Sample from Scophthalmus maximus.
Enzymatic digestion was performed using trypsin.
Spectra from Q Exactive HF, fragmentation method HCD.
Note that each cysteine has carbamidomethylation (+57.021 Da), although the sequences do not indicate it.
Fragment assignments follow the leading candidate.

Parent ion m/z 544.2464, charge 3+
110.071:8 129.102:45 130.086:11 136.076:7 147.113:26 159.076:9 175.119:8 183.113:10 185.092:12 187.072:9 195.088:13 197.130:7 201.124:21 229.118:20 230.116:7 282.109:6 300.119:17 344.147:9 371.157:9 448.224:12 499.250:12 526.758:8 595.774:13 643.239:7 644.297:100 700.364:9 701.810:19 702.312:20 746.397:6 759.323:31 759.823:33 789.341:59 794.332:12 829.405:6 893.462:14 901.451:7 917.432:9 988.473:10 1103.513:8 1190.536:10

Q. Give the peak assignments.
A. y1 +K = 147.113; y3 +WD = 448.224; y6 +PED = 789.341; y7 +K = 917.432; y8 +A = 988.473; y9 +D = 1103.513; y10 +S = 1190.536; y10²⁺ = 595.774; y11²⁺ +P = 644.297; y12²⁺ +D = 701.810; y13²⁺ +D = 759.323; b2 +ID = 229.118; b3 +D = 344.147; y1-H2O = 129.102; y1-NH3 = 130.086; a2 = 201.124; internal DA-CO = 159.076; internal PS = 185.092; internal DA = 187.072; internal DPS-H2O = 282.109; internal DPS = 300.119; internal PSDA = 371.157; internal PSDAK = 499.250; internal PEDWD = 643.239; y12²⁺+i = 702.312; y13²⁺+i = 759.823

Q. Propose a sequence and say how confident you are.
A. IDDPSDAKPEDWDK - 0.99

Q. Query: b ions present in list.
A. b2 and b3.